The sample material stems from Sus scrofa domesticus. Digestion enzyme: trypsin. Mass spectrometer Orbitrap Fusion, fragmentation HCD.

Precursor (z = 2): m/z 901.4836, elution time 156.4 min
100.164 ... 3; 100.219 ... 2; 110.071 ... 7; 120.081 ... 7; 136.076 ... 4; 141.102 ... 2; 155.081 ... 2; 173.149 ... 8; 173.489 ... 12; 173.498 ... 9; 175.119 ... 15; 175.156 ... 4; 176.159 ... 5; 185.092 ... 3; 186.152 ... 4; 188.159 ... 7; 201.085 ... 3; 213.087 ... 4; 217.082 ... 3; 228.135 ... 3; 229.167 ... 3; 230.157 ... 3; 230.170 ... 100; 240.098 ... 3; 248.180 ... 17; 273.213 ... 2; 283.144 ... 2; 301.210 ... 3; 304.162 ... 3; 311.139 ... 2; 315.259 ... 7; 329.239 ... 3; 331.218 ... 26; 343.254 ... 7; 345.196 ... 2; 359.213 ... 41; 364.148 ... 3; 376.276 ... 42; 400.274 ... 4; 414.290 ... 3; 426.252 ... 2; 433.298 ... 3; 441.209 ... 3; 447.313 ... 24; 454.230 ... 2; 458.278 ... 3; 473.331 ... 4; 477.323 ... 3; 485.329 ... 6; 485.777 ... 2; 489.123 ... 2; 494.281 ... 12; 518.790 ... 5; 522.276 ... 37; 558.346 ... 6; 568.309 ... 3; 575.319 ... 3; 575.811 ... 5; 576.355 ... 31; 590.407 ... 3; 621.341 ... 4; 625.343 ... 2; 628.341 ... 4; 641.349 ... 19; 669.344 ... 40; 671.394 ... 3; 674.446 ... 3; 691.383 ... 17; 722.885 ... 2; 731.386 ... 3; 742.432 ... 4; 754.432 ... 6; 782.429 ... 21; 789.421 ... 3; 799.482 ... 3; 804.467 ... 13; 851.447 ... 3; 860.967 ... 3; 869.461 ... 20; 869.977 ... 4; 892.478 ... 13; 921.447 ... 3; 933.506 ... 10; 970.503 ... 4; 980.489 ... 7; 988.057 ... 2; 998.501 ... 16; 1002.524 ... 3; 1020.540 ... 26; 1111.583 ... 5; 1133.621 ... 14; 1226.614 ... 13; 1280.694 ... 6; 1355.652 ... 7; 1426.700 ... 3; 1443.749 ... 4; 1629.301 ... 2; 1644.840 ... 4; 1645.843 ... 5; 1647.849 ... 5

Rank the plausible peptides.
[TMT6plex]-EYFLSEIDEAK[TMT6plex]
Chance of being right: 99%
Alternative assignments: none close

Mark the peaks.
120.081 (imm. F); 136.076 (imm. Y); 201.085 (int EA); 217.082 (int SE); 230.170 (intact tag); 283.144 (int YF-CO); 311.139 (int YF); 331.218 (a1); 359.213 (b1); 376.276 (y1); 447.313 (y2); 494.281 (a2); 522.276 (b2); 558.346 (y3-H2O); 576.355 (y3); 641.349 (a3); 669.344 (b3); 691.383 (y4); 754.432 (a4); 782.429 (b4); 804.467 (y5); 851.447 (b5-H2O); 869.461 (b5); 892.478 (prec-H2O++); 933.506 (y6); 970.503 (a6); 980.489 (b6-H2O); 998.501 (b6); 1002.524 (y7-H2O); 1020.540 (y7); 1111.583 (b7); 1133.621 (y8); 1226.614 (b8); 1280.694 (y9); 1355.652 (b9); 1426.700 (b10); 1443.749 (y10)

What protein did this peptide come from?
BBSome complex member BBS5 (KLHL41, A0A8D0JKT1), residues 402 to 412 (shared; other genes: 3).

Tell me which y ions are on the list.
y1, y2, y3, y4, y5, y6, y7, y8, y9 and y10.

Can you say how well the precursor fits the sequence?
The expected m/z is 901.4848, making the error -1.4 ppm.

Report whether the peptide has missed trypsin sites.
The peptide contains none.